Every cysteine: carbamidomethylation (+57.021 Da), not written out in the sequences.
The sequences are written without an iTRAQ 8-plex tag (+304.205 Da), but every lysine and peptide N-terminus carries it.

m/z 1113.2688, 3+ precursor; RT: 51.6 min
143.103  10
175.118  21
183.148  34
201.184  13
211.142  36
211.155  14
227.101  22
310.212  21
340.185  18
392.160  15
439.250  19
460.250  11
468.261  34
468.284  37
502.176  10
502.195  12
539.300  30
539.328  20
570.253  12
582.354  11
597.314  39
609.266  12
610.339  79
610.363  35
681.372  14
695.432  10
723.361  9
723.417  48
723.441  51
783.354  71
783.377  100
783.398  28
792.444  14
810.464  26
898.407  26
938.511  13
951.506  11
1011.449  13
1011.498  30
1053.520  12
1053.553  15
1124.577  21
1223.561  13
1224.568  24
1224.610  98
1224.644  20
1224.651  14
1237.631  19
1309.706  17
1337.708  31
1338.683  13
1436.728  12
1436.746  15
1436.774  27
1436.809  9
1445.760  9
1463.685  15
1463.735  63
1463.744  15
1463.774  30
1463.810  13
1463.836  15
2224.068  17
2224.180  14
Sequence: YAAISQDNGLVPIVEPEILLDGEHGIDR, 0.99
Molecular formula: C141[13C]7H237N38[15N]O48 | Calculated mass: 3336.7508 Da | Explained intensity: 50% | Precursor neutral mass: 3336.785 Da
Peak identities: 175.12 y1, 227.10 int. EP, 310.21 int. LVP, 340.19 int. PEI, 460.25 y4, 468.28 b1, 582.35 a3, 597.31 y5, 610.34 b3, 723.36 y13-H2O²⁺, 723.44 b4, 783.38 y7, 792.44 b5-H2O, 810.46 b5, 898.41 y8, 938.51 b6, 951.51 y17²⁺, 1011.50 y9, 1053.55 b7, 1124.58 y10, 1224.61 b9, 1237.63 y11, 1309.71 a10, 1337.71 b10, 1436.77 b11, 1445.76 y13-H2O, 1463.74 y13

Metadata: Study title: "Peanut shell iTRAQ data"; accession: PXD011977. Organism: Arachis hypogaea. The sample: run type: fraction series; material: shell; extract: high-pH reversed-phase peptide fraction; itraq channels: mixed treatment conditions. Proteins were digested with trypsin. Acquisition instrument: TripleTOF 5600.